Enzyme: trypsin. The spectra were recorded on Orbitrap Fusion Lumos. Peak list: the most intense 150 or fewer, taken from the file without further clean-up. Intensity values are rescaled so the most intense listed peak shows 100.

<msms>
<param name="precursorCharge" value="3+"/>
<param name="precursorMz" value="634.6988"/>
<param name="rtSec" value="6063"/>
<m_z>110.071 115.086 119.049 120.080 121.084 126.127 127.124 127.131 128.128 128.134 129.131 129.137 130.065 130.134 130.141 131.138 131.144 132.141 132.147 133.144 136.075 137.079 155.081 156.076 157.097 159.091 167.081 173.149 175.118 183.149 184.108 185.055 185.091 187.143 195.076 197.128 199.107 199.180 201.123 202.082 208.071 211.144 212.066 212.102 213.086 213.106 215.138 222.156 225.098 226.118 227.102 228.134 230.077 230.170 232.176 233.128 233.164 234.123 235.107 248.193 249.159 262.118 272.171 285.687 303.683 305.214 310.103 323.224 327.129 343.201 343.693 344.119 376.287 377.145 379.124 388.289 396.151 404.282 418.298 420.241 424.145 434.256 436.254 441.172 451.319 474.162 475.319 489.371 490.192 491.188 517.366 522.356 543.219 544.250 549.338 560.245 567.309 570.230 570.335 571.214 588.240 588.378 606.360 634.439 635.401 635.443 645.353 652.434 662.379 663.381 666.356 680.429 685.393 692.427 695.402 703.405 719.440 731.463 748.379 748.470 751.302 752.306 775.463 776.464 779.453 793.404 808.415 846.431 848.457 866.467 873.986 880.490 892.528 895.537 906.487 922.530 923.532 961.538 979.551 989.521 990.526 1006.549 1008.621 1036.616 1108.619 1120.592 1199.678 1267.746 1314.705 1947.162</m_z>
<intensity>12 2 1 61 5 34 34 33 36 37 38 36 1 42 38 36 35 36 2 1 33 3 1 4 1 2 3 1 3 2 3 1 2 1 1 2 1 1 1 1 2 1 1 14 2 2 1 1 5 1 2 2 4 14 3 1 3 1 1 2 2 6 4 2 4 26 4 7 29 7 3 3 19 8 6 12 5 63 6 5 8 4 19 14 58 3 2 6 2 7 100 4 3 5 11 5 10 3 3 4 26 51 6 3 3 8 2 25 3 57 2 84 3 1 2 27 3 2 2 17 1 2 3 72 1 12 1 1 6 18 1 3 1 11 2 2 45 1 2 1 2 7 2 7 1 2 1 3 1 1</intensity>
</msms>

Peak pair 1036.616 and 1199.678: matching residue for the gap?
The spacing comes out at 163.062. That corresponds to tyrosine (Y), residue mass 163.063.

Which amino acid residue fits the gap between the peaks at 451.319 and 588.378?
Taking the difference yields 137.059, in agreement with histidine (H), residue mass 137.059.

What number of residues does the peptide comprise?
Peptide length = 11 residues.

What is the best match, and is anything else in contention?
{"[TMTpro]-MIGGLFIYN[Deamidated]HK[TMTpro]": "99%"}

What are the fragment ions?
110.071 is imm(H) | 120.080 is imm(F) | 121.084 is imm(F) isotope | 126.127 is tag reporter | 127.124 is tag reporter | 127.131 is tag reporter | 128.128 is tag reporter | 128.134 is tag reporter | 129.131 is tag reporter | 129.137 is tag reporter | 130.134 is tag reporter | 130.141 is tag reporter | 131.138 is tag reporter | 131.144 is tag reporter | 132.141 is tag reporter | 132.147 is tag reporter | 133.144 is tag reporter | 136.075 is imm(Y) | 137.079 is imm(Y) isotope | 228.134 is int. IGG | 305.214 is whole tag | 343.693 is y3-17^2 | 436.254 is b1 | 451.319 is y1 | 549.338 is b2 | 588.378 is y2 | 606.360 is b3 | 663.381 is b4 | 685.393 is y3-18 | 703.405 is y3 | 748.470 is a5 | 776.464 is b5 | 848.457 is y4-18 | 866.467 is y4 | 895.537 is a6 | 923.532 is b6 | 979.551 is y5 | 1008.621 is a7 | 1036.616 is b7 | 1199.678 is b8 | 1314.705 is b9

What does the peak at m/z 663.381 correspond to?
The peak at m/z 663.381 belongs to b4, i.e. the first 4 residues (MIGG), charge 1+.

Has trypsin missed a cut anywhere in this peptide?
None present.